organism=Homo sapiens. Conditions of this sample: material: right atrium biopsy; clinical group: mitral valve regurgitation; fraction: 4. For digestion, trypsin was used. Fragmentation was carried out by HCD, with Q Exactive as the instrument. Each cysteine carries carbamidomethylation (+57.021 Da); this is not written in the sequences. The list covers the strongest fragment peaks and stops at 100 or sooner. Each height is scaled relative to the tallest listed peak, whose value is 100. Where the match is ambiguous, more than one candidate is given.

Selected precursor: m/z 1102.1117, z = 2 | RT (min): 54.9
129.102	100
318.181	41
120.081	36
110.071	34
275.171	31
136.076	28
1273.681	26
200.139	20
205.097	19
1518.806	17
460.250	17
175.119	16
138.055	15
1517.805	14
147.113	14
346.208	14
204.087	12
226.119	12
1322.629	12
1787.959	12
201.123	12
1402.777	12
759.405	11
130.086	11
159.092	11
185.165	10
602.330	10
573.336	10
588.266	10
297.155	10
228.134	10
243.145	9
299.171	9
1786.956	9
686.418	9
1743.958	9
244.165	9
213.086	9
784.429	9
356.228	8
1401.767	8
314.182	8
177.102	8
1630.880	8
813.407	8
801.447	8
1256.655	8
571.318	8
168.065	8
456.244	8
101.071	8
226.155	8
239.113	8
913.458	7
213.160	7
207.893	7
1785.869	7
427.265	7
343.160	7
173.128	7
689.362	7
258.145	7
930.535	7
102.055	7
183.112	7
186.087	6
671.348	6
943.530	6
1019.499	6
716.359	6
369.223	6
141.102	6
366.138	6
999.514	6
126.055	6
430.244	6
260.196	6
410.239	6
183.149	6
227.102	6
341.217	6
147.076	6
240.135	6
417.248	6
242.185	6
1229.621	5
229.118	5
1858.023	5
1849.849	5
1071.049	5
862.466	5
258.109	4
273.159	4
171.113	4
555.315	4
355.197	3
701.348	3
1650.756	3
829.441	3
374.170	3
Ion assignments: imm Q at 101.071, imm E at 102.055, imm F at 120.081, y1+ at 147.076, a2+ at 177.102, internal-GGA at 186.087, b2+ at 205.097, y2-NH3+ at 258.145, y2+ at 275.171, internal-INA at 299.171, internal-NAK at 314.182, b3+ at 318.181, internal-IIN at 341.217, y3+ at 346.208, internal-KPE at 355.197, internal-PEF at 374.170, b4+ at 417.248, internal-INAK at 427.265, internal-DIIN at 456.244, y4+ at 460.250, y5+ at 573.336, internal-PEFVD at 588.266, b7+ at 602.330, b8-H2O+ at 671.348, y6+ at 686.418, b8+ at 689.362, internal-PEFVDI at 701.348, b15++ at 759.405, b9-H2O+ at 784.429, y7+ at 801.447, b10+ at 930.535, y18++ at 943.530, y11-NH3+ at 1256.655, y11+ at 1273.681, y12+ at 1401.767, b14+ at 1402.777, b15+ at 1517.805, b15+ 13C at 1518.806, b16+ at 1630.880, b17+ at 1743.958, y17+ at 1786.956, y17+ 13C at 1787.959, b18+ at 1858.023
Top hit: GFLVGGASLKPEFVDIINAKQ, 0.99
Formula: C102H163N25O29
Monoisotopic mass: 2202.2049 Da
Mass error: +1.8 ppm
Bond coverage: 14 of 20
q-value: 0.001
Protein match: Triosephosphate isomerase (TPI1, P60174)
Termini: one end was not made by the enzyme